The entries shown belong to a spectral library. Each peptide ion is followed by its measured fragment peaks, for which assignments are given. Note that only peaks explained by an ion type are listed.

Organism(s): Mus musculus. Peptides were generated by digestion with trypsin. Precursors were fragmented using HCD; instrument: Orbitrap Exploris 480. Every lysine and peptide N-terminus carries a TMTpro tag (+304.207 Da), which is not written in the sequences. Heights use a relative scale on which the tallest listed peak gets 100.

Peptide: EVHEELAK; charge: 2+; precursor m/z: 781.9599
434.2599 90 b_1
451.3222 100 y_1
522.3617 58 y_2
533.3289 64 b_2
635.4460 34 y_3
670.3878 96 b_3
764.4874 50 y_4
799.4305 63 b_4
893.5316 60 y_5
928.4736 81 b_5
1041.5596 60 b_6
1112.5934 47 b_7
Confidence in the match: 0.99